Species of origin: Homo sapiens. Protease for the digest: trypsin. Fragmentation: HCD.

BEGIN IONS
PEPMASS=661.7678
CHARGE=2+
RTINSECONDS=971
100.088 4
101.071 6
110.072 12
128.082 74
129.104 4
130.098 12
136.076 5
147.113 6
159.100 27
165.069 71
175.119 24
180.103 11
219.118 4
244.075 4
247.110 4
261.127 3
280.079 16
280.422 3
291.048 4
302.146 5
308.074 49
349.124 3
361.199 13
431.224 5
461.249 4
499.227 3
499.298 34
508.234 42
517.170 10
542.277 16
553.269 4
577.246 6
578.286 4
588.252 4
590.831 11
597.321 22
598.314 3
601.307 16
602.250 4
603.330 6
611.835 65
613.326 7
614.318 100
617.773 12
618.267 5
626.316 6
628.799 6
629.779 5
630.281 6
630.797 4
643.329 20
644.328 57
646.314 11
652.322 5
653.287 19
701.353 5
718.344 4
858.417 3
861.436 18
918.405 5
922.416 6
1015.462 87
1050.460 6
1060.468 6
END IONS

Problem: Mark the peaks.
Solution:
y1 +R: 175.119
y4 +PVQ: 499.298
y5 +D: 614.318
y6 +S: 701.353
y8 +GC(cam): 918.405
y9 +P: 1015.462
y9++: 508.234
y10++ +C(cam): 588.252
b2 +M(ox)C(cam): 308.074
y9-H2O++: 499.227
b2-CH4SO: 244.075
a2: 280.079
internal PGC(cam)SD: 517.170
immonium Q: 101.071

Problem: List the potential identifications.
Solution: M(ox)C(cam)PGC(cam)SDPVQR
Posterior probability: 99%

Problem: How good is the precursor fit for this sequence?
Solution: The m/z calculates to 661.7679, so the error is -0.2 ppm.

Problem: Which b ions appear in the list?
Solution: b2.

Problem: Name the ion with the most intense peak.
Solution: m/z 614.318 corresponds to y5, i.e. the last 5 residues (DPVQR), charge 1+.

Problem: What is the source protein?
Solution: E3 ubiquitin-protein ligase Hakai (CBLL1, Q75N03), residues 144 to 154.